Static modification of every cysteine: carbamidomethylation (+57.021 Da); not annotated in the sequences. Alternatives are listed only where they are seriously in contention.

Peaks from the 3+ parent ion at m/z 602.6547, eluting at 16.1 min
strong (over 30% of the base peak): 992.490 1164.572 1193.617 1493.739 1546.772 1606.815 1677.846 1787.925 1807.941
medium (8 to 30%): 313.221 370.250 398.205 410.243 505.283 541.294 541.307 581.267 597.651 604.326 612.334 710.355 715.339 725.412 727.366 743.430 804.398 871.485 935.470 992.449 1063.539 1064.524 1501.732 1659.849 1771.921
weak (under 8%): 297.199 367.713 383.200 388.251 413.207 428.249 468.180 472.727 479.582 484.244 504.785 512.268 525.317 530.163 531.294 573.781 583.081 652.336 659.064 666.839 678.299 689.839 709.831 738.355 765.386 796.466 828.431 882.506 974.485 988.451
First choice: KAIDTITAGHADSHQLK
Match confidence: near certain, 99%
Explained intensity: 49% | Bonds covered: 15 of 16
What each peak is: 313.221: b3, 388.251: y3, 410.243: b4-H2O, 428.249: b4, 468.180: int DSHQ, 504.785: b10 2+, 512.268: b5-NH3, 525.317: y4, 531.294: b11-H2O 2+, 573.781: y11-H2O 2+, 612.334: y5, 710.355: y6-NH3, 725.412: b7-H2O, 727.366: y6, 738.355: y14-H2O 2+, 743.430: b7, 765.386: b15-NH3 2+, 796.466: b8-H2O, 871.485: b9, 935.470: y8, 974.485: y9-H2O, 992.490: y9, 1063.539: y10, 1164.572: y11, 1493.739: y14, 1546.772: b15, 1606.815: y15, 1659.849: b16, 1677.846: y16

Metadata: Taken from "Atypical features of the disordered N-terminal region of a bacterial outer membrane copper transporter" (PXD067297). The sample comes from Caulobacter vibrioides NA1000. The sample: strain: NA1000; medium: PYE. For digestion, trypsin was used. Which instrument? timsTOF Pro.